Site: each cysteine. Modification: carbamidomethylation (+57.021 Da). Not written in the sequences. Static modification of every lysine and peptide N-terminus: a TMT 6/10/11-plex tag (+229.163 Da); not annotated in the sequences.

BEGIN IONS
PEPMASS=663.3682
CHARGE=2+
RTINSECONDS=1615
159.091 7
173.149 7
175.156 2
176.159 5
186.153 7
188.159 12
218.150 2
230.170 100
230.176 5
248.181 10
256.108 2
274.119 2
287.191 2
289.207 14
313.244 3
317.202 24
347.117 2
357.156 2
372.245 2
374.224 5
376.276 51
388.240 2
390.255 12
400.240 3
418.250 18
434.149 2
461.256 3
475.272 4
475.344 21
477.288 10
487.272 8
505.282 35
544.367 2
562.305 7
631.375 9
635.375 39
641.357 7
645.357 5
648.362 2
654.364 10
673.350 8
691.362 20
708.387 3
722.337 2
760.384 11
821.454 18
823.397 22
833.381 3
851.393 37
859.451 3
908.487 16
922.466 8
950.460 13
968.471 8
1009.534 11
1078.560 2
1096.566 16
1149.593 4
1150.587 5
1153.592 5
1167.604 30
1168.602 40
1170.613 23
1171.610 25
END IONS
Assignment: STSWCVK (prob. 0.99)
Mods: only the fixed ones
Elemental formula: C53[13C]8H98N12[15N]2O16S
Explained intensity: 64%
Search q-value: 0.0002
Protein's organism: Rattus norvegicus
Precursor neutral mass: 1324.722 Da
Fragment assignments: imm(W) 159.091, cleaved tag 230.170, internal-SW-H2O 256.108, internal-SW 274.119, a1+ 289.207, b1+ 317.202, internal-WC 347.117, y1+ 376.276, a2+ 390.255, b2-H2O+ 400.240, b2+ 418.250, internal-SWC 434.149, y2+ 475.344, a3+ 477.288, b3-H2O+ 487.272, b3+ 505.282, y3+ 635.375, precursor-H2O++ 654.364, b4-H2O+ 673.350, b4+ 691.362, y4+ 821.454, a5+ 823.397, b5-H2O+ 833.381, b5+ 851.393, y5+ 908.487, a6+ 922.466, b6+ 950.460, y6+ 1009.534

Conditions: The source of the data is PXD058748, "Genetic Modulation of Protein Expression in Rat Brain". The material is from Rattus norvegicus. Experimental condition: material: whole brain. Cleaved with trypsin. Setup: Orbitrap Fusion, HCD.